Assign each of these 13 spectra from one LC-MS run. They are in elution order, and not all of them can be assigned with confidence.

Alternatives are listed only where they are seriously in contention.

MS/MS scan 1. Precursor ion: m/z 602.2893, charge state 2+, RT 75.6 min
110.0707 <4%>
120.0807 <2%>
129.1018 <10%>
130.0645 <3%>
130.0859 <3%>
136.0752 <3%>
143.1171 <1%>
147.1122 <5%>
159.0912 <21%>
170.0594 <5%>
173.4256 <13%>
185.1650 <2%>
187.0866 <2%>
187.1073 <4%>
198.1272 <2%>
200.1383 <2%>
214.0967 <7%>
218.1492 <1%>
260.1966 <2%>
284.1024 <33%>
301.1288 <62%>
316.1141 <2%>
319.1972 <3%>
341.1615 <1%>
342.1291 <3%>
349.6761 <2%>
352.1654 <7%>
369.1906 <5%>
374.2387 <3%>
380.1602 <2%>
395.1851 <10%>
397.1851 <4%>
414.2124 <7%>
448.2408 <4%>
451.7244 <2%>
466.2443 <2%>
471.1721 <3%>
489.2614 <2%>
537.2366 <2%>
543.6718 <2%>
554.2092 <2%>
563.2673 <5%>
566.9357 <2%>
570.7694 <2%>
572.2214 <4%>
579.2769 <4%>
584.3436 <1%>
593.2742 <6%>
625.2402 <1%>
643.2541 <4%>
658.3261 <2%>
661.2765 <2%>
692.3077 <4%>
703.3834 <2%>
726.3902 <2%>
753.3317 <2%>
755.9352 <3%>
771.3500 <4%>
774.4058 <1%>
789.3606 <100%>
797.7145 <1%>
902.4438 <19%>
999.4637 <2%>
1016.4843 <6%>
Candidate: WNIPEDETAK picked at isotope +1 99%
Ions assigned:
mz,ion
147.11,y1
218.15,y2
319.20,y3
448.24,y4
563.27,y5
692.31,y6
789.36,y7
395.19,y7++
902.44,y8
451.72,y8++
1016.48,y9
301.13,b2
414.21,b3
129.10,y1-H2O
130.09,y1-NH3
200.14,y2-H2O
771.35,y7-H2O
999.46,y9-NH3
284.10,b2-NH3
397.19,b3-NH3
593.27,prec-NH3++
342.13,internal PED
471.17,internal PEDE
572.22,internal PEDET
643.25,internal PEDETA
159.09,Imm-W

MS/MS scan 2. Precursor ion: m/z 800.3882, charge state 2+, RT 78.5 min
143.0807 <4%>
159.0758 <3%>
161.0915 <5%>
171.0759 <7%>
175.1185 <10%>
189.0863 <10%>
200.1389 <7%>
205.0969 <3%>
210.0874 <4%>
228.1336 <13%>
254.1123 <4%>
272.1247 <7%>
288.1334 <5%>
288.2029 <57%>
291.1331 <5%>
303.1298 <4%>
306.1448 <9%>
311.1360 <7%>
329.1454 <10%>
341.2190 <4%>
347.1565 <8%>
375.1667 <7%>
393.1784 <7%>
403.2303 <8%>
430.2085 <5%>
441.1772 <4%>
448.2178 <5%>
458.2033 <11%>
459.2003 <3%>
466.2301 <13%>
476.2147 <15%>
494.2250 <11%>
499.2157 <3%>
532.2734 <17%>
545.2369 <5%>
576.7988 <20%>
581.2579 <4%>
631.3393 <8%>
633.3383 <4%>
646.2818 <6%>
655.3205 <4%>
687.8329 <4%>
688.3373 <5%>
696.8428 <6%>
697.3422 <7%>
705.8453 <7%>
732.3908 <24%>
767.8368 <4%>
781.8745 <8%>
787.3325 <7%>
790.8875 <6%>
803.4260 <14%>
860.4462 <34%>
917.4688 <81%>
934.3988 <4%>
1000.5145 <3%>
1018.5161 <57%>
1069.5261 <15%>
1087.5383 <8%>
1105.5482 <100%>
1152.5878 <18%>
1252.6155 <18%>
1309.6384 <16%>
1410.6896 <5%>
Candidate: TSTGFSTGGATVEDIR picked at isotope +1 99%
Ions assigned:
mz,ion
175.12,y1
288.20,y2
403.23,y3
532.27,y4
631.34,y5
732.39,y6
803.43,y7
860.45,y8
917.47,y9
1018.52,y10
1105.55,y11
1252.62,y12
1309.64,y13
655.32,y13++
1410.69,y14
705.85,y14++
189.09,b2
347.16,b4
494.23,b5
581.26,b6
1000.51,y10-H2O
1087.54,y11-H2O
696.84,y14-H2O++
171.08,b2-H2O
272.12,b3-H2O
329.15,b4-H2O
476.21,b5-H2O
161.09,a2
466.23,a5
790.89,prec-H2O++
159.08,internal TG
205.10,internal GF
288.13,internal TGF-H2O
303.13,internal STGG
306.14,internal TGF
393.18,internal STGF
697.34,y14-H2O++ iso1

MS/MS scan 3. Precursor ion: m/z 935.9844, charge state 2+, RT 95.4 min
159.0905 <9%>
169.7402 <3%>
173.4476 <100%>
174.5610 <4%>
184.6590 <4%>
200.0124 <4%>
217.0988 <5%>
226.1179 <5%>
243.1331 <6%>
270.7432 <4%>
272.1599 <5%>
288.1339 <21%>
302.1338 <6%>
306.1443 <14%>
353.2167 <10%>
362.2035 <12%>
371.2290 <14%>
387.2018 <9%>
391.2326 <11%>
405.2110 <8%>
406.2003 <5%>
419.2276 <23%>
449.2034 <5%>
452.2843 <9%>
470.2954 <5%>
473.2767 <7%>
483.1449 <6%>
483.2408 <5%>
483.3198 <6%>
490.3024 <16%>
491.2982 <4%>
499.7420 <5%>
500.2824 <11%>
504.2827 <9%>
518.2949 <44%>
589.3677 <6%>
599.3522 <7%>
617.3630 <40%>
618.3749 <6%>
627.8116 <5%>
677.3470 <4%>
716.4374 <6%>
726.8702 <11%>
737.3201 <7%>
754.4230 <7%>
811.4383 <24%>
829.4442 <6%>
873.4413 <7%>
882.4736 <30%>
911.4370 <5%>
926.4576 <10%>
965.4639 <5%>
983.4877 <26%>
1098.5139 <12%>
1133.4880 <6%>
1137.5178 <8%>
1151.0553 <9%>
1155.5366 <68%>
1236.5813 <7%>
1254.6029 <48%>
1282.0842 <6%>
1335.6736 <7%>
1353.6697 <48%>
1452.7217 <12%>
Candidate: FSALVVVGDGN[Deamidated]GHVGVGTGK 99%
Ions assigned:
mz,ion
362.20,y4
754.42,y8
811.44,y9
926.46,y10
983.49,y11
1098.51,y12
1155.54,y13
1452.72,y16
726.87,y16++
306.14,b3
419.23,b4
518.29,b5
617.36,b6
716.44,b7
1254.60,b13
627.81,b13++
1353.67,b14
677.35,b14++
965.46,y11-H2O
483.24,y11-H2O++
1137.52,y13-H2O
217.10,b2-H2O
288.13,b3-H2O
500.28,b5-H2O
599.35,b6-H2O
1236.58,b13-H2O
1335.67,b14-H2O
391.23,a4
490.30,a5
589.37,a6
272.16,internal SAL
371.23,internal SALV

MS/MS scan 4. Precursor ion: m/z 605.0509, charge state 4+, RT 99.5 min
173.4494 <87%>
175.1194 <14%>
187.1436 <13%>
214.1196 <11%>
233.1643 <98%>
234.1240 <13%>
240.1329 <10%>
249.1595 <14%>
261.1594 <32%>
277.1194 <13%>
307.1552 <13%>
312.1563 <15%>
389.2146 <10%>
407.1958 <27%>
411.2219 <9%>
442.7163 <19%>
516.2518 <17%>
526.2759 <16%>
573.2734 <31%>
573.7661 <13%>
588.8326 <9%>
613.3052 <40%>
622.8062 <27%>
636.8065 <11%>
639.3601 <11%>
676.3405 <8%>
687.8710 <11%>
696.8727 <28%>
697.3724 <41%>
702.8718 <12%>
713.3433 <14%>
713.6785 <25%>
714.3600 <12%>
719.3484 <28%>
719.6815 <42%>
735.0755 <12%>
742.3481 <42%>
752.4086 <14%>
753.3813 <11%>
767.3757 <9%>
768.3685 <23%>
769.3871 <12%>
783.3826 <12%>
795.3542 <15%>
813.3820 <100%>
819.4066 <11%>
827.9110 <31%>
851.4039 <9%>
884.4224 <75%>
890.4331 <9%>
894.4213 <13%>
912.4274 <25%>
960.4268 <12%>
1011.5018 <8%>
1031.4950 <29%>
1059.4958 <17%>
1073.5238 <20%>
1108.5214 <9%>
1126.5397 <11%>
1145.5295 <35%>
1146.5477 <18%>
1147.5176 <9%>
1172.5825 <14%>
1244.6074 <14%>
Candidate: LFEDEKPDVVVNFAAESHVDR picked at isotope +1 99%
Ions assigned:
mz,ion
175.12,y1
389.21,y3
526.28,y4
613.31,y5
307.16,y5++
742.35,y6
813.38,y7
407.20,y7++
884.42,y8
442.72,y8++
1031.50,y9
516.25,y9++
1145.53,y10
573.27,y10++
1244.61,y11
622.81,y11++
827.91,y15++
676.34,y18+++
719.35,y19+++
768.37,y20+++
261.16,b2
1073.52,b9
1172.58,b10
819.41,y15-NH3++
233.16,a2
214.12,internal VN
277.12,internal FE
312.16,internal PDV
411.22,internal PDVV
719.68,y19+++ iso1

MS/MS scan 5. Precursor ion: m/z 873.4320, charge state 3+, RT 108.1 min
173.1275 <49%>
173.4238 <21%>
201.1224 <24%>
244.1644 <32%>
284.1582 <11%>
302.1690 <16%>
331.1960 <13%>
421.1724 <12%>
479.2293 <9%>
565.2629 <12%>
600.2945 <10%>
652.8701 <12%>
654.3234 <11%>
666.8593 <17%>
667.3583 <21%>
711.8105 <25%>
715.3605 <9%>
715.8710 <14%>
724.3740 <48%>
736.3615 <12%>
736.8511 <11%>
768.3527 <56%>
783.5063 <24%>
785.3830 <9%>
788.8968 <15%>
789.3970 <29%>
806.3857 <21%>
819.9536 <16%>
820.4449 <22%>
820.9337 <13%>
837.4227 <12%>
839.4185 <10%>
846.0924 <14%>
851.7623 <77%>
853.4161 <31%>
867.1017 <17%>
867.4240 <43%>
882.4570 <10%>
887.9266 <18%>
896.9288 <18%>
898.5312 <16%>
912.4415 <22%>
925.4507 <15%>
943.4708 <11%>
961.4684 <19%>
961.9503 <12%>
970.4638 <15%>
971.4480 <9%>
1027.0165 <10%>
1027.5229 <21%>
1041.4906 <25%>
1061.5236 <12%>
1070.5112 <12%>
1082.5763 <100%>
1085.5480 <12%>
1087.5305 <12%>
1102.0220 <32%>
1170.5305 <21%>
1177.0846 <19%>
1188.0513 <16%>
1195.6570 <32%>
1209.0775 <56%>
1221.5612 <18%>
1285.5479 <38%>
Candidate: TVTLGIRPEDLHDEESFLSM[Oxidation]SPK picked at isotope +1 99%
Ions assigned:
mz,ion
244.16,y2
331.20,y3
565.26,y5
912.44,y8
1041.49,y9
1170.53,y10
1285.55,y11
711.81,y12++
768.35,y13++
1102.02,y19++
1209.08,y21++
806.39,y21+++
201.12,b2
302.17,b3
1082.58,b10
1195.66,b11
666.86,b12++
724.37,b13++
788.90,b14++
853.42,b15++
896.93,b16++
970.46,b17++
1027.02,b18++
1070.51,b19++
1221.56,y11-CH4SO
1177.08,y21-CH4SO++
284.16,b3-H2O
715.36,b13-H2O++
715.87,b13-NH3++
887.93,b16-H2O++
961.47,b17-H2O++
961.95,b17-NH3++
1061.52,b19-H2O++
173.13,a2
851.76,prec-CH4SO+++
867.10,prec-H2O+++
867.42,prec-NH3+++
667.36,b12++ iso1
789.40,b14++ iso1
1027.52,b18++ iso1

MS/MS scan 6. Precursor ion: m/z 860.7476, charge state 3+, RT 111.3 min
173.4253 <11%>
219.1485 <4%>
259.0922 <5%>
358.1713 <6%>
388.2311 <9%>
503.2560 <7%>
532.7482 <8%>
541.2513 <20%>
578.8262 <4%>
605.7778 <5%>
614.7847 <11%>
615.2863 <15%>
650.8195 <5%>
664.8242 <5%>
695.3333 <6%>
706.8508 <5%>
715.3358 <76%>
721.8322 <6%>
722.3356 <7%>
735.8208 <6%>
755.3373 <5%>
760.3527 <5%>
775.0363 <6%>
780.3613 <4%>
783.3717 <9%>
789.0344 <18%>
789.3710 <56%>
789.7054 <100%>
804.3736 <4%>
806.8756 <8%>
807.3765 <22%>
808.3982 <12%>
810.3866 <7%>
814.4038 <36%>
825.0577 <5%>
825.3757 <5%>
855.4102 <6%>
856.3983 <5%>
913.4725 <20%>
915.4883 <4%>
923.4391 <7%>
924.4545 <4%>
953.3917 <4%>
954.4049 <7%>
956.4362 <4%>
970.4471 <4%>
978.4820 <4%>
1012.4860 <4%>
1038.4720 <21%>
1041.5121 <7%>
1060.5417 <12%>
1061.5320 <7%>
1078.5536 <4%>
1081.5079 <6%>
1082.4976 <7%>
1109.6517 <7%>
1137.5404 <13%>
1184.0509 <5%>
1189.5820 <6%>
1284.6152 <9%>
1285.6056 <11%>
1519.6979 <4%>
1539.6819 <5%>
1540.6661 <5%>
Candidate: GALKNLADEEGYEEFVVPDDVGGR picked at isotope +1 90%
Ions assigned:
mz,ion
388.23,y4
503.26,y5
715.34,y7
358.17,y7++
814.40,y8
913.47,y9
1060.54,y10
1189.58,y11
1041.51,b10
1519.70,b14
760.35,b14++
1081.51,b11-NH3
825.38,b15-NH3++

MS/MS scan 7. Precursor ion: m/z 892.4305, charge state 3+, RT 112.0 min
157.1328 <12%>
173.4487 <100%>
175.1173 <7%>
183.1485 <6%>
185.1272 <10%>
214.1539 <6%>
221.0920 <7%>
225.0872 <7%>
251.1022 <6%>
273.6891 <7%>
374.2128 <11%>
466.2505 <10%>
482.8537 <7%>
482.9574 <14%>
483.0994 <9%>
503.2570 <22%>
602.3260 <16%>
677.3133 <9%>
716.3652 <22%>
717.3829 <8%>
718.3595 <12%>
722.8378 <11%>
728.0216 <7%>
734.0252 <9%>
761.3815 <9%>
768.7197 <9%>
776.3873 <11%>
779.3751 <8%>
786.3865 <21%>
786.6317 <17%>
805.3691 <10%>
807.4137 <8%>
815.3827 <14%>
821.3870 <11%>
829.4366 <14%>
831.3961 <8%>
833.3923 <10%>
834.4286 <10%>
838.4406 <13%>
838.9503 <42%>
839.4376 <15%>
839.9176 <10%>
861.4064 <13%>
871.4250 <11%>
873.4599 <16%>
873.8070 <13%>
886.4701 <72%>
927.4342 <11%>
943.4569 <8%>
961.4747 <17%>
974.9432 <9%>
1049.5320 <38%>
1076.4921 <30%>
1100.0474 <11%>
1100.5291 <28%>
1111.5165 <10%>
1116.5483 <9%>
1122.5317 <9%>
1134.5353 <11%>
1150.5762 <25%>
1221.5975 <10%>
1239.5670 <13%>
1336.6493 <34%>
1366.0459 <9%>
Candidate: LGSSGFQQGVDYVN[Deamidated]ATYGLNVEAQR picked at isotope +1 90%
Ions assigned:
mz,ion
175.12,y1
374.21,y3
503.26,y4
602.33,y5
716.37,y6
829.44,y7
886.47,y8
1049.53,y9
1150.58,y10
1336.65,y12
718.36,y13++
677.31,b7
805.37,b8
961.47,b10
1076.49,b11
1239.57,b12
943.46,b10-H2O

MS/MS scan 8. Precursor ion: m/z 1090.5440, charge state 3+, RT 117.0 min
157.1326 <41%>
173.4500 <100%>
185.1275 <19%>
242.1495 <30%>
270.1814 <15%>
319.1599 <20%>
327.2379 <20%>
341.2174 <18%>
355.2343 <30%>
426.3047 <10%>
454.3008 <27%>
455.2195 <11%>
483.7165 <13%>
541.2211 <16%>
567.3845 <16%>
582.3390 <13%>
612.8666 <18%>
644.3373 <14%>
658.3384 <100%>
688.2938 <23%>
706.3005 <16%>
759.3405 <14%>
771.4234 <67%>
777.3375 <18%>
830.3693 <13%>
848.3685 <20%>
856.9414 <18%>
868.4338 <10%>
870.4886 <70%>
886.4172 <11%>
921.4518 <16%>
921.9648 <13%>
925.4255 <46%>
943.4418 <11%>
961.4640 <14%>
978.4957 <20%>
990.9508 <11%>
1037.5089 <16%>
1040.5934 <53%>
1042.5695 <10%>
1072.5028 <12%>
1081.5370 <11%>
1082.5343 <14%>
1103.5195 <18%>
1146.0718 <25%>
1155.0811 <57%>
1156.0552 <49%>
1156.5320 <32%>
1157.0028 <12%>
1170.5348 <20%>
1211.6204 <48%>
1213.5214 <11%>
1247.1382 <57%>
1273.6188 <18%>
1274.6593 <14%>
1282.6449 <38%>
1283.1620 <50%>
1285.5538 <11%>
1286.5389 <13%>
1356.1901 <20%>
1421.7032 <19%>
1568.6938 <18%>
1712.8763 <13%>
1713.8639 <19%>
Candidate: not identified

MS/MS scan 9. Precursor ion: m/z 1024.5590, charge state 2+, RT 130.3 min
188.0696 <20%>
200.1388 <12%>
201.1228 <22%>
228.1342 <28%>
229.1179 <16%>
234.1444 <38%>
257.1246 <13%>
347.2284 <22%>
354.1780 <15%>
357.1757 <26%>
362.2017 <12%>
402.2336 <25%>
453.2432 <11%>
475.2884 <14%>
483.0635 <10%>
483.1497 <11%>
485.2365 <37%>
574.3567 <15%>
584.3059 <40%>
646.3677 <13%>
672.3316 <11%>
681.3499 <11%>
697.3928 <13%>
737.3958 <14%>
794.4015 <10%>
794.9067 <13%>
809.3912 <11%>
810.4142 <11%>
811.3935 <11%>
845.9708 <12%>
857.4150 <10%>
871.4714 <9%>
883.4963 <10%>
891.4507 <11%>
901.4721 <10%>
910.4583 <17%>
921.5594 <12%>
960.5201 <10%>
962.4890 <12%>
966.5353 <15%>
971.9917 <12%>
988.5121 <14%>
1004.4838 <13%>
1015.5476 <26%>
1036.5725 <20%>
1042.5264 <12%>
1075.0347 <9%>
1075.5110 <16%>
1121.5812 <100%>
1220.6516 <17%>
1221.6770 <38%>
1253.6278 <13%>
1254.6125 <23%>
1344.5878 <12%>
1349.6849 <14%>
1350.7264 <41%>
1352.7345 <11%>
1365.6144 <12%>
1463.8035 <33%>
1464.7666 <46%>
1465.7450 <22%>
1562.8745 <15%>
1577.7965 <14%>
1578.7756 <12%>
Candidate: DLQQVLEGKDFSINIISK picked at isotope +1 99%
Ions assigned:
mz,ion
234.14,y2
347.23,y3
574.36,y5
1036.57,y9
1221.68,y11
1350.73,y12
1463.80,y13
1562.87,y14
845.97,y15++
966.54,y17++
229.12,b2
357.18,b3
485.24,b4
584.31,b5
697.39,b6
737.40,b13++
794.40,b14++
901.47,y16-NH3++
809.39,b7-NH3
672.33,b12-NH3++
201.12,a2
1015.55,prec-NH3++
200.14,internal QV-CO
228.13,internal QV
257.12,internal QQ
794.91,b14++ iso1

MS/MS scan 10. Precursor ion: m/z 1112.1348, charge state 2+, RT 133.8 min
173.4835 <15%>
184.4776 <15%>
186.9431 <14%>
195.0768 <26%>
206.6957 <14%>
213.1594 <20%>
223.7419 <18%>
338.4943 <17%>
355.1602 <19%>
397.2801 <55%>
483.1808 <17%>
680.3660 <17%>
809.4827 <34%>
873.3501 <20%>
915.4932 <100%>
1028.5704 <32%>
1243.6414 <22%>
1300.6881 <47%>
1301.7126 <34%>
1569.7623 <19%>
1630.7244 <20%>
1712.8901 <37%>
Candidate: IVIALGGNALGNTLPEQMIAVK picked at isotope +1 90%
Ions assigned:
mz,ion
915.49,y8
1028.57,y9
1300.69,y12
1712.89,y17
213.16,b2
397.28,b4
809.48,b9
355.16,internal PEQ

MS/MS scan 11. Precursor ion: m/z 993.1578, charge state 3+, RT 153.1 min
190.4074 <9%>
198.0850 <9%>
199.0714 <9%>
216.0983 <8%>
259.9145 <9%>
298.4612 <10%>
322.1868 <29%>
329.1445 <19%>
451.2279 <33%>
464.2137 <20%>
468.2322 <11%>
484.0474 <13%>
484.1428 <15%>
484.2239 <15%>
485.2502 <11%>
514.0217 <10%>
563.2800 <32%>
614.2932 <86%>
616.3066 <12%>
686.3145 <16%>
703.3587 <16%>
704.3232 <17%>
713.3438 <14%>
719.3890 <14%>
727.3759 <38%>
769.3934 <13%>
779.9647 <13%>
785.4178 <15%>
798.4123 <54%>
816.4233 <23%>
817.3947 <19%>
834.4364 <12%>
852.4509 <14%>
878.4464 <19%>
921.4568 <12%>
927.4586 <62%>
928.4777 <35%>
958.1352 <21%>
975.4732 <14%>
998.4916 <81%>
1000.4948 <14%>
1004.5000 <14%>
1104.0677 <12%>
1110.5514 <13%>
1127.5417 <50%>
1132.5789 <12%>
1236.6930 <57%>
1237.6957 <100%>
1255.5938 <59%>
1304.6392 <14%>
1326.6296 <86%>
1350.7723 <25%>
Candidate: TTFNVGTISGGTSVNTIAQEAEALYEFR picked at isotope +1 98%
Ions assigned:
mz,ion
322.19,y2
451.23,y3
614.29,y4
727.38,y5
798.41,y6
927.46,y7
998.49,y8
1127.54,y9
1255.59,y10
1326.63,y11
464.21,b4
563.28,b5
834.44,b8
921.46,b9
704.32,b7-NH3
816.42,b8-H2O
1304.64,b14-H2O
198.09,internal NT-H2O
216.10,internal NT
329.14,internal AQE

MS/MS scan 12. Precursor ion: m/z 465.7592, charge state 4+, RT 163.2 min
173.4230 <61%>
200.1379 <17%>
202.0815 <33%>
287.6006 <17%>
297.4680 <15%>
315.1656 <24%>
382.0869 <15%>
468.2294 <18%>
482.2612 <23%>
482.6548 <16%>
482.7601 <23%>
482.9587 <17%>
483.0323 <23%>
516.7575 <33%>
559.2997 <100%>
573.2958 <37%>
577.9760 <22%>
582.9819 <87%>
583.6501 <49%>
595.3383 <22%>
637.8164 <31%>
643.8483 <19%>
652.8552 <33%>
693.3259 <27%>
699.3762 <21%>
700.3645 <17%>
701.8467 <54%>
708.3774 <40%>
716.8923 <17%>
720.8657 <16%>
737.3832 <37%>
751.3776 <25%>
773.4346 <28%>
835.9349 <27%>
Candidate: none found

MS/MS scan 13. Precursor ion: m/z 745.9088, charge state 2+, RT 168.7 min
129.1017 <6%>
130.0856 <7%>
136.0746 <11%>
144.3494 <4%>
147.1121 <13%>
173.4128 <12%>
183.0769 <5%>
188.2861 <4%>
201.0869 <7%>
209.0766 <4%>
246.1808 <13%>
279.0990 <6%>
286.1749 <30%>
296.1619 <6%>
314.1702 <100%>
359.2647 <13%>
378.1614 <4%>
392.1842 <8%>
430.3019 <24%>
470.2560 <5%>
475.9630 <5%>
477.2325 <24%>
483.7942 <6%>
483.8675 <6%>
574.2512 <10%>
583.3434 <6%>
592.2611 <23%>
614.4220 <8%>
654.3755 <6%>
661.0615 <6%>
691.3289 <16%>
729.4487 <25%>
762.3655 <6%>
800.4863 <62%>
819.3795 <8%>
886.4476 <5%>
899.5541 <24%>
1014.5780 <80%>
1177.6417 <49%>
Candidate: [Formyl]-TALYDVADAIALVK 90%
Ions assigned:
mz,ion
147.11,y1
246.18,y2
359.26,y3
430.30,y4
614.42,y6
729.45,y7
800.49,y8
899.55,y9
1014.58,y10
1177.64,y11
201.09,b2
314.17,b3
477.23,b4
592.26,b5
691.33,b6
762.37,b7
129.10,y1-H2O
130.09,y1-NH3
183.08,b2-H2O
296.16,b3-H2O
574.25,b5-H2O
286.17,a3
279.10,internal YD
136.07,Imm-Y

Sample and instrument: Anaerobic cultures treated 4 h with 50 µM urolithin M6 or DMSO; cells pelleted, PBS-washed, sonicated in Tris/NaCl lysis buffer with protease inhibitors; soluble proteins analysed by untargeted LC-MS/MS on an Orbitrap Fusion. Recorded for this sample: material: cell lysate; treatment: vehicle (DMSO); time: 4 h. Digest: trypsin. Note that the instrument was Orbitrap Fusion.